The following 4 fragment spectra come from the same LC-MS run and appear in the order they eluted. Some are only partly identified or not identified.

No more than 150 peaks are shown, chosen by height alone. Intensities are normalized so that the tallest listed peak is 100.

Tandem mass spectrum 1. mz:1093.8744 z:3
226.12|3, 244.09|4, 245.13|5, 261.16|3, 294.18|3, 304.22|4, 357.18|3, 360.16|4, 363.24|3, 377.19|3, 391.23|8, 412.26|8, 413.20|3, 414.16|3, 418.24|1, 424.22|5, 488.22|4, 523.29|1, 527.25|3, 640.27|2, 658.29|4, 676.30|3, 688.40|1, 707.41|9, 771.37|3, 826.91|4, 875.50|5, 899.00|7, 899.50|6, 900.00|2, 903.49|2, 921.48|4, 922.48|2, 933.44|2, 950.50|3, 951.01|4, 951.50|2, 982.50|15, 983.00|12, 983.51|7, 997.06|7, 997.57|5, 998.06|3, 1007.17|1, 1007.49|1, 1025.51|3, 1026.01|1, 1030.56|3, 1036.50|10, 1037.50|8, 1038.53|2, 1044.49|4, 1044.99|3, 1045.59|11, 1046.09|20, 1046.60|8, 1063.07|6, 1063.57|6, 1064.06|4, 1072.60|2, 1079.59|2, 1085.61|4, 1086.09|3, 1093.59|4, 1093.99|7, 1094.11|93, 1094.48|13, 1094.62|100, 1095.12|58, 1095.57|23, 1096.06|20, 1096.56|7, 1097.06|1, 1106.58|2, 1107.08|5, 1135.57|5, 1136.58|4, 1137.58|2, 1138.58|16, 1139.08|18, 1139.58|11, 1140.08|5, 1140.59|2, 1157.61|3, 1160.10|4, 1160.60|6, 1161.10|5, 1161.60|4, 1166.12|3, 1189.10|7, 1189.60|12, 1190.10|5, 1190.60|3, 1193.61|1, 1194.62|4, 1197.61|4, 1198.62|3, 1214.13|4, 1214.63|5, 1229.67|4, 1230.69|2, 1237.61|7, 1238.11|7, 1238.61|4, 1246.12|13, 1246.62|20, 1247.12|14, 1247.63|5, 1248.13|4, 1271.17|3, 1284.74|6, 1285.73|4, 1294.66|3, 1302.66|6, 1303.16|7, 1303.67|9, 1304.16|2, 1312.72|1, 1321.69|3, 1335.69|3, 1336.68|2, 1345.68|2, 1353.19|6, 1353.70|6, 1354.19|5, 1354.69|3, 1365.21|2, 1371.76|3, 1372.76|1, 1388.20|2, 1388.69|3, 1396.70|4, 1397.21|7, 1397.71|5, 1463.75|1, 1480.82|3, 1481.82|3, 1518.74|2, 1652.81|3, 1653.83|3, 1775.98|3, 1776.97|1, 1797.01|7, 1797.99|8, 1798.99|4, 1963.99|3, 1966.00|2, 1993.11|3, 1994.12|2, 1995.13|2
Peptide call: MIDQSTLNTSPQPTITIEDDRTGM[Oxidation]SVATLK
ID confidence: 0.90
Modifications: oxidation on M24
Species: Synechocystis sp.
Cleavage: one end was not made by the enzyme
Explained peaks: 245.13 (b2), 357.18 (int(IDQ)), 360.16 (b3), 424.22 (int(PQPT)), 488.22 (b4), 658.29 (b6-18), 676.30 (b6), 771.37 (b7-18), 826.91 (y15^2+), 950.50 (y18-64^2+), 951.01 (y18-64^2+ 13C), 951.50 (y18-64^2+ 13C2), 982.50 (y18^2+), 983.00 (y18^2+ 13C), 983.51 (y18^2+ 13C2), 1079.59 (y10), 1106.58 (y21-64^2+), 1138.58 (y21^2+), 1139.08 (y21^2+ 13C), 1139.58 (y21^2+ 13C2), 1140.08 (y21^2+ 13C3), 1189.10 (y22^2+), 1189.60 (y22^2+ 13C), 1190.10 (y22^2+ 13C2), 1190.60 (y22^2+ 13C3), 1194.62 (y11), 1214.13 (y23-64^2+), 1214.63 (y23-64^2+ 13C), 1237.61 (y23-17^2+), 1238.11 (y23-17^2+ 13C), 1238.61 (y23-17^2+ 13C2), 1246.12 (y23^2+), 1246.62 (y23^2+ 13C), 1247.12 (y23^2+ 13C2), 1247.63 (y23^2+ 13C3), 1302.66 (y24^2+), 1303.16 (y24^2+ 13C), 1303.67 (y24^2+ 13C2), 1304.16 (y24^2+ 13C3), 1353.19 (y25^2+), 1353.70 (y25^2+ 13C), 1354.19 (y25^2+ 13C2), 1354.69 (y25^2+ 13C3), 1388.20 (y26-17^2+), 1388.69 (y26-17^2+ 13C), 1396.70 (y26^2+), 1397.21 (y26^2+ 13C), 1397.71 (y26^2+ 13C2), 1652.81 (y15), 1653.83 (y15 13C), 1963.99 (y18)

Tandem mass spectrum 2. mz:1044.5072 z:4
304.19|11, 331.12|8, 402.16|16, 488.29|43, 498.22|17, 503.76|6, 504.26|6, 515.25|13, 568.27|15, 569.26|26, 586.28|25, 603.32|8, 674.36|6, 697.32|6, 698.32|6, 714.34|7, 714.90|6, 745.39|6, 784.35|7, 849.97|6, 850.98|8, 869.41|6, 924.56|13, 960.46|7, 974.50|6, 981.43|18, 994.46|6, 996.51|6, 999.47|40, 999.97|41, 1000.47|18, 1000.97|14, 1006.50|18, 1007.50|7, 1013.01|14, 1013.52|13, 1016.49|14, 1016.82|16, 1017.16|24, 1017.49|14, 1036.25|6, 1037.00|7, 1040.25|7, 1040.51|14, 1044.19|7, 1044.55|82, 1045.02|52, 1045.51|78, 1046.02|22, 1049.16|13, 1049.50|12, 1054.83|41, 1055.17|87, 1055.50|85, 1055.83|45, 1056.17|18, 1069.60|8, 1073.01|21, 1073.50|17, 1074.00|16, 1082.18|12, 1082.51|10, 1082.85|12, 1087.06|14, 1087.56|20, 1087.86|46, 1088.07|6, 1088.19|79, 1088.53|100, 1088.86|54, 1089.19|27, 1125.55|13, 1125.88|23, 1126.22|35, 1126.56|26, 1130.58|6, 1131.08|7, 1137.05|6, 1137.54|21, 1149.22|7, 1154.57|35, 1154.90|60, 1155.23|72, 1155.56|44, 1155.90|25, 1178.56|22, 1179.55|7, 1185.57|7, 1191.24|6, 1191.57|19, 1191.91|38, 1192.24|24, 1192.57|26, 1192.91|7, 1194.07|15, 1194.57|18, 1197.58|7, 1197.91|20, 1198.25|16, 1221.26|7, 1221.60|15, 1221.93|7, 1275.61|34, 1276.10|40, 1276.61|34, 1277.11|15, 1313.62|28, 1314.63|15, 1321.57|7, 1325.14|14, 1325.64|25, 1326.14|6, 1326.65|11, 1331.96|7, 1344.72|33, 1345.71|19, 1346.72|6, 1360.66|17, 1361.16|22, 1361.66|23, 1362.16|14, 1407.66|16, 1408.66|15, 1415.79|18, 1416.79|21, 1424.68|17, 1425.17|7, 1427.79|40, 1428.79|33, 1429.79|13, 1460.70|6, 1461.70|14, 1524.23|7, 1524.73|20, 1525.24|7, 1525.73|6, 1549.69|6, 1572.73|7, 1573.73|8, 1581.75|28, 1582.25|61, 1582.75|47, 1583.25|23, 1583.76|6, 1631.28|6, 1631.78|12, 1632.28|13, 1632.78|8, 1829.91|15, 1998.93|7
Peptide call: ALTDNAQSLVN[Deamidated]GAAQAVYNKFPYTTQTQGN[Deamidated]NFAADQRGK
ID confidence: 0.95
Modifications: deamidation on N11 and deamidation on N30
Species: Synechocystis sp.
Explained peaks: 331.12 (int(TDN)), 402.16 (int(TDNA)), 488.29 (y4), 498.22 (b5-17), 503.76 (y9^2+), 504.26 (y9^2+ 13C), 515.25 (b5), 568.27 (b6-18), 569.26 (b6-17), 586.28 (b6), 603.32 (y5), 674.36 (y6), 697.32 (b7-17), 714.34 (b7), 745.39 (y7), 784.35 (b8-17), 869.41 (y16^2+), 999.47 (y18^2+), 999.97 (y18^2+ 13C), 1000.47 (y18^2+ 13C2), 1000.97 (y18^2+ 13C3), 1006.50 (y9), 1007.50 (y9 13C), 1016.49 (y28^3+), 1016.82 (y28^3+ 13C), 1017.16 (y28^3+ 13C2), 1017.49 (y28^3+ 13C3), 1040.25 (precursor-17^4+), 1040.51 (precursor-17^4+ 13C), 1054.83 (y29^3+), 1055.17 (y29^3+ 13C), 1055.50 (y29^3+ 13C2), 1055.83 (y29^3+ 13C3), 1073.01 (y19^2+), 1073.50 (y19^2+ 13C), 1074.00 (y19^2+ 13C2), 1087.86 (y30^3+), 1088.19 (y30^3+ 13C), 1088.53 (y30^3+ 13C2), 1088.86 (y30^3+ 13C3), 1125.55 (y31^3+), 1125.88 (y31^3+ 13C), 1126.22 (y31^3+ 13C2), 1126.56 (y31^3+ 13C3), 1137.05 (y20^2+), 1154.57 (y32^3+), 1154.90 (y32^3+ 13C), 1155.23 (y32^3+ 13C2), 1155.56 (y32^3+ 13C3), 1178.56 (y11), 1179.55 (y11 13C), 1185.57 (b12), 1194.07 (y21^2+), 1194.57 (y21^2+ 13C), 1275.61 (y22^2+), 1325.14 (y23^2+), 1325.64 (y23^2+ 13C), 1326.14 (y23^2+ 13C2), 1326.65 (y23^2+ 13C3), 1360.66 (y24^2+), 1361.16 (y24^2+ 13C), 1361.66 (y24^2+ 13C2), 1362.16 (y24^2+ 13C3), 1407.66 (y13), 1408.66 (y13 13C), 1424.68 (y25^2+), 1524.23 (y28^2+), 1524.73 (y28^2+ 13C), 1525.24 (y28^2+ 13C2), 1525.73 (y28^2+ 13C3), 1572.73 (y29-18^2+), 1581.75 (y29^2+), 1582.25 (y29^2+ 13C), 1582.75 (y29^2+ 13C2), 1583.25 (y29^2+ 13C3), 1631.28 (y30^2+), 1631.78 (y30^2+ 13C), 1632.28 (y30^2+ 13C2), 1632.78 (y30^2+ 13C3)

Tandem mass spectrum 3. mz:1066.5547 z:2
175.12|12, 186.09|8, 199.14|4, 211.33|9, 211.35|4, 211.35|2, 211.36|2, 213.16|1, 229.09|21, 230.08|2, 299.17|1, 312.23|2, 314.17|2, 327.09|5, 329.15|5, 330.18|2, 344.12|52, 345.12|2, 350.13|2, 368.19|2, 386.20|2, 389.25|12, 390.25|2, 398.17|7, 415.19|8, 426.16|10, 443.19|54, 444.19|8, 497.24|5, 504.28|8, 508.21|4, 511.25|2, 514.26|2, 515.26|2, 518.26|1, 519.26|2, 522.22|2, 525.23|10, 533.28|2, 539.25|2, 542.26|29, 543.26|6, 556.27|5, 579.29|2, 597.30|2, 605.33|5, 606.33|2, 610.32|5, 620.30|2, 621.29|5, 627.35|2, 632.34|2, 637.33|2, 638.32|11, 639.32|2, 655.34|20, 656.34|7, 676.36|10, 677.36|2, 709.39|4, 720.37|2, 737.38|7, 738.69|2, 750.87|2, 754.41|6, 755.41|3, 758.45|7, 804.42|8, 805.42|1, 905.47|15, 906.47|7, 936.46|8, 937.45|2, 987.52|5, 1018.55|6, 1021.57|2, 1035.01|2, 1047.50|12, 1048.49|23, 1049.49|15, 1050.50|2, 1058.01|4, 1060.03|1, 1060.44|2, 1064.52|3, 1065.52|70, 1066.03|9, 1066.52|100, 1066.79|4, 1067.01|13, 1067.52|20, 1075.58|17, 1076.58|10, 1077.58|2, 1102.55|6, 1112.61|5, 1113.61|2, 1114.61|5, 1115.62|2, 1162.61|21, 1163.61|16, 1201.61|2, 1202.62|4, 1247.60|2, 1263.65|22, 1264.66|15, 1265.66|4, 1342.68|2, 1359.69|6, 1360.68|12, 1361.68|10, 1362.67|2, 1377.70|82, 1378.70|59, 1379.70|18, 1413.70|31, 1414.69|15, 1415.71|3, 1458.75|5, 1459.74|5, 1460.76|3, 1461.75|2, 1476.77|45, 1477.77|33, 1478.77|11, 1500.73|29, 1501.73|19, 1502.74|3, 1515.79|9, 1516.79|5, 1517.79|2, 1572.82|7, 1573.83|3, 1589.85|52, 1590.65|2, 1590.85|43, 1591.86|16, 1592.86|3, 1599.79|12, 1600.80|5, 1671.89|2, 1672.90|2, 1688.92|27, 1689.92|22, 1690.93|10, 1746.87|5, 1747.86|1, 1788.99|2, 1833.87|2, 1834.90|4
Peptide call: NNDVVLVNTSGLTQATDTLR isolated at M+1
ID confidence: 0.99
Modifications: none
Species: Synechocystis sp.
Explained peaks: 175.12 (y1), 199.14 (int(VV)), 213.16 (int(VL)), 229.09 (b2), 230.08 (int(ND)), 312.23 (int(VVL)), 314.17 (int(DVV)), 327.09 (b3-17), 329.15 (int(NDV)), 344.12 (b3), 345.12 (b3 13C), 389.25 (y3), 390.25 (y3 13C), 415.19 (a4), 426.16 (b4-17), 443.19 (b4), 444.19 (b4 13C), 504.28 (y4), 514.26 (a5), 515.26 (a5 13C), 525.23 (b5-17), 542.26 (b5), 543.26 (b5 13C), 605.33 (y5), 606.33 (y5 13C), 627.35 (a6), 637.33 (b6-18), 638.32 (b6-17), 639.32 (b6-17 13C), 655.34 (b6), 656.34 (b6 13C), 676.36 (y6), 677.36 (y6 13C), 737.38 (b7-17), 754.41 (b7), 755.41 (b7 13C), 804.42 (y7), 805.42 (y7 13C), 905.47 (y8), 906.47 (y8 13C), 1018.55 (y9), 1075.58 (y10), 1076.58 (y10 13C), 1077.58 (y10 13C2), 1162.61 (y11), 1163.61 (y11 13C), 1263.65 (y12), 1264.66 (y12 13C), 1265.66 (y12 13C2), 1359.69 (y13-18), 1360.68 (y13-17), 1361.68 (y13-17 13C), 1377.70 (y13), 1378.70 (y13 13C), 1379.70 (y13 13C2), 1458.75 (y14-18), 1459.74 (y14-17), 1476.77 (y14), 1477.77 (y14 13C), 1478.77 (y14 13C2), 1572.82 (y15-17), 1573.83 (y15-17 13C), 1589.85 (y15), 1590.85 (y15 13C), 1591.86 (y15 13C2), 1592.86 (y15 13C3), 1671.89 (y16-17), 1672.90 (y16-17 13C), 1688.92 (y16), 1689.92 (y16 13C), 1690.93 (y16 13C2)

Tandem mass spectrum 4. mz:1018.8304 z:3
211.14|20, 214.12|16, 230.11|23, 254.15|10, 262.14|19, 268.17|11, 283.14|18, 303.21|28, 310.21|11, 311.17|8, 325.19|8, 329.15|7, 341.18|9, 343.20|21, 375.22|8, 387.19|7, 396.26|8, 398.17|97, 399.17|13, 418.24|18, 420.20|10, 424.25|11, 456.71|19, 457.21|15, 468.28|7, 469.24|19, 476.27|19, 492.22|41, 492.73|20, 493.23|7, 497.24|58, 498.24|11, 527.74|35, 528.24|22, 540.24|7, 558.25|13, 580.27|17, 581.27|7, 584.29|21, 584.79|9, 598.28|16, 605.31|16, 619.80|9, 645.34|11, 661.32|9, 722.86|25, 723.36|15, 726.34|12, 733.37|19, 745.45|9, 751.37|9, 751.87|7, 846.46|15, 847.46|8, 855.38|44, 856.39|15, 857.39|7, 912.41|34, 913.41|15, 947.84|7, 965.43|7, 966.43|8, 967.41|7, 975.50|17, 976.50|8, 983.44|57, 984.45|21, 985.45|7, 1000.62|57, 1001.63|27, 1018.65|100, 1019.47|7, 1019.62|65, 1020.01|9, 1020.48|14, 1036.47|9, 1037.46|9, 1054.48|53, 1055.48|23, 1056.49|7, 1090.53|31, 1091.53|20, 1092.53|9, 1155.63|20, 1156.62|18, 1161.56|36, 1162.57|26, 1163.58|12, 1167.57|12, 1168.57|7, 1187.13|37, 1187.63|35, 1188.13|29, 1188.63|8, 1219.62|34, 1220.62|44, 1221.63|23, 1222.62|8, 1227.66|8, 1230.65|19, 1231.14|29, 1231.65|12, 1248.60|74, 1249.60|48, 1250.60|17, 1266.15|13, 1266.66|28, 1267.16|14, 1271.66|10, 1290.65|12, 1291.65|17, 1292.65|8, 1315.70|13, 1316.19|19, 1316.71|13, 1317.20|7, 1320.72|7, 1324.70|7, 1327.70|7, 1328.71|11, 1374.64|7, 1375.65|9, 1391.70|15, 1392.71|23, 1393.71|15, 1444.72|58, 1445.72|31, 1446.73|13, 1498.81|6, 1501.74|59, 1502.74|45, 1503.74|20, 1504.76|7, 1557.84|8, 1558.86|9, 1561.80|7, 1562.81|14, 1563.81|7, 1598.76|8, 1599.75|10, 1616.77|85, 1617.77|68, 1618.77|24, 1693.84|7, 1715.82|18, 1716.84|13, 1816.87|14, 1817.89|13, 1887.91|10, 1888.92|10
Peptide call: [Delta:H(2)C(2)]-AANDVTQEGAAIATVDGPVSADELQETLDK
ID confidence: 0.65
Lower-ranked matches: another sequence or form [0.35]
Explained peaks: 230.11 (int(TQ)), 254.15 (int(GPV)), 262.14 (y2), 283.14 (b3), 329.15 (int(NDV)), 341.18 (int(GPVS)), 375.22 (y3), 387.19 (int(ATVD)), 398.17 (b4), 399.17 (b4 13C), 469.24 (a5), 476.27 (y4), 497.24 (b5), 498.24 (b5 13C), 580.27 (b6-18), 581.27 (b6-18 13C), 598.28 (b6), 605.31 (y5), 722.86 (y13^2+), 723.36 (y13^2+ 13C), 726.34 (b7), 733.37 (y6), 751.37 (y14^2+), 751.87 (y14^2+ 13C), 846.46 (y7), 847.46 (y7 13C), 855.38 (b8), 856.39 (b8 13C), 857.39 (b8 13C2), 912.41 (b9), 913.41 (b9 13C), 965.43 (b10-18), 975.50 (y8), 976.50 (y8 13C), 983.44 (b10), 984.45 (b10 13C), 985.45 (b10 13C2), 1036.47 (b11-18), 1054.48 (b11), 1055.48 (b11 13C), 1056.49 (b11 13C2), 1090.53 (y9), 1091.53 (y9 13C), 1092.53 (y9 13C2), 1161.56 (y10), 1162.57 (y10 13C), 1163.58 (y10 13C2), 1167.57 (b12), 1168.57 (b12 13C), 1248.60 (y11), 1249.60 (y11 13C), 1250.60 (y11 13C2), 1444.72 (y13), 1445.72 (y13 13C), 1446.73 (y13 13C2), 1501.74 (y14), 1502.74 (y14 13C), 1503.74 (y14 13C2), 1598.76 (y15-18), 1599.75 (y15-17), 1616.77 (y15), 1617.77 (y15 13C), 1618.77 (y15 13C2), 1715.82 (y16), 1716.84 (y16 13C), 1816.87 (y17), 1887.91 (y18), 1888.92 (y18 13C)

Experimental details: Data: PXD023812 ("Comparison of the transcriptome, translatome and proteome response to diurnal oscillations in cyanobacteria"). Source organism: Synechocystis sp. PCC 6803 substr. GT-I. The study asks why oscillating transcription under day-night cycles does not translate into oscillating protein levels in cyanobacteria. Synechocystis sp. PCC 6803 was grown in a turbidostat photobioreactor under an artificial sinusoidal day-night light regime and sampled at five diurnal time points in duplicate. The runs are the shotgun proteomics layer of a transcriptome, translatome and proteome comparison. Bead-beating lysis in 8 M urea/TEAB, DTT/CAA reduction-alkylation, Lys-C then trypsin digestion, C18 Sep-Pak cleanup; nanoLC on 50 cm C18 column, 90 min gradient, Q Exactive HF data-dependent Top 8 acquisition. Sample details: strain: PCC 6803 substrain GT-I; material: cells; medium: BG-11; setting: turbidostat photobioreactor, artificial day-night light regime, 7% CO2. Peptides were generated by digestion with trypsin. Peptides were fragmented with HCD and the spectra were recorded on Q Exactive HF.